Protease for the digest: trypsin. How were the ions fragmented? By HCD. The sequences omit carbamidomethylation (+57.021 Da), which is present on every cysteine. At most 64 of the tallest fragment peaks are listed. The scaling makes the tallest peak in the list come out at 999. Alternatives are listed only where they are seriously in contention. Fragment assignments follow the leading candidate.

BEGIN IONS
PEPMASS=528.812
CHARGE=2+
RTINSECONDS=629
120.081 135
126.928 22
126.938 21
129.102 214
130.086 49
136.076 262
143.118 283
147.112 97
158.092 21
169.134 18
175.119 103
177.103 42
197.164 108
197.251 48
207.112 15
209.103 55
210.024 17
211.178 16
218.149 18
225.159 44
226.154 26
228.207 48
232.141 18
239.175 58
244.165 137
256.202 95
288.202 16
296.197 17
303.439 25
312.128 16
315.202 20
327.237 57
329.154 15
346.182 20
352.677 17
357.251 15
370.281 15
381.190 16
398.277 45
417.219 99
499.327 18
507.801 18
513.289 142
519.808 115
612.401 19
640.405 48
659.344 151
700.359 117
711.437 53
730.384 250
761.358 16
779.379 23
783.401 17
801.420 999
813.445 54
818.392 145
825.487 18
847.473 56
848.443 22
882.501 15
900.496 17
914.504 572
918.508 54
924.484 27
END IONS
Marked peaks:
* 158.092 = y1-NH3
* 175.119 = y1
* 228.207 = a2
* 232.141 = y2
* 239.175 = b2-NH3
* 256.202 = b2
* 327.237 = b3
* 329.154 = y3-NH3
* 346.182 = y3
* 370.281 = a4
* 398.277 = b4
* 417.219 = y4
* 519.808 = p-H2O(2+)
* 640.405 = b6
* 659.344 = y6
* 711.437 = b7
* 730.384 = y7
* 783.401 = y8-H2O
* 801.420 = y8
* 825.487 = b8
* 882.501 = b9
* 914.504 = y9
Likeliest peptide: K[Methyl]LAAEIANGR
Probability correct: 45%
Other possibilities: K[Methyl]LAAELANGR (45%)